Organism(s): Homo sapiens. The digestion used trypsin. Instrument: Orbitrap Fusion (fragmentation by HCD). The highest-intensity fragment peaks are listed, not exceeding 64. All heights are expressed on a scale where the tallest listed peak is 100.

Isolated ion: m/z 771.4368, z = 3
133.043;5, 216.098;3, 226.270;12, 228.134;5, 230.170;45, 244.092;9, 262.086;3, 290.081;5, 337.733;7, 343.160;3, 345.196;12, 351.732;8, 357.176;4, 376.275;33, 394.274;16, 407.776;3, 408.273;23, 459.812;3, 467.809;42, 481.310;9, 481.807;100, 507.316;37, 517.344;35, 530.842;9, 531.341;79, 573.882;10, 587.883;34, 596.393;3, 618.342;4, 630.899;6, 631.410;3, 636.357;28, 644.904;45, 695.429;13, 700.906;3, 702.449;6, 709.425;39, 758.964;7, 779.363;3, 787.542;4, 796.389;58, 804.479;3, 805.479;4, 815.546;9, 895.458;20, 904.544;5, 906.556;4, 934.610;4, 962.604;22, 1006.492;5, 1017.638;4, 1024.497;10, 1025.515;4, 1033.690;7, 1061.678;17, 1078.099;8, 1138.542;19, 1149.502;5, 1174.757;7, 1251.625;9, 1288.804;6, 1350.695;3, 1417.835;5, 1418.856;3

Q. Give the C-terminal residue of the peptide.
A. K (lysine).

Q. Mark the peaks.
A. y1 +K[TMT6plex] at 376.275 | y2 +M at 507.316 | y3 +E at 636.357 | y4 +C[Carbamidomethyl] at 796.389 | y5 +V at 895.458 | y6 +E at 1024.497 | y7 +N at 1138.542 | y8 +I at 1251.625 | y9 +V at 1350.695 | b1 +[TMT6plex]-D at 345.196 | b2 +K[TMT6plex] at 702.449 | b2++ at 351.732 | b3 +L at 815.546 | b3++ at 408.273 | b4 +F at 962.604 | b4++ at 481.807 | b5 +V at 1061.678 | b5++ at 531.341 | b6 +I at 1174.757 | b6++ at 587.883 | b7 +N at 1288.804 | b7++ at 644.904 | b8 +E at 1417.835 | b8++ at 709.425 | b9++ +V at 758.964 | y3-H2O at 618.342 | y4-NH3 at 779.363 | y6-H2O at 1006.492 | b8-NH3++ at 700.906 | a3 at 787.542 | a4 at 934.610 | int(NE-CO) at 216.098 | int(IN) at 228.134 | int(NE) at 244.092 | int(C[Carbamidomethyl]E-CO) at 262.086 | int(C[Carbamidomethyl]E) at 290.081 | int(NEV) at 343.160 | int(INE) at 357.176 | Imm-C(cam) at 133.043 | intact tag at 230.170

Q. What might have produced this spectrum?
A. [TMT6plex]-DK[TMT6plex]LFVINEVC[Carbamidomethyl]EMK[TMT6plex]
Est. probability: 0.99

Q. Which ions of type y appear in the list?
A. y1, y2, y3, y4, y5, y6, y7, y8 and y9.

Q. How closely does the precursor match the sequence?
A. The theoretical value, m/z 771.4369, yields a relative error of -0.1 ppm.

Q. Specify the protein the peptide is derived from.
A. Ribosome biogenesis protein BRX1 homolog (BRIX1, Q8TDN6), residues 98 to 110.

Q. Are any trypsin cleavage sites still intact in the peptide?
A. 1 in total, after K2.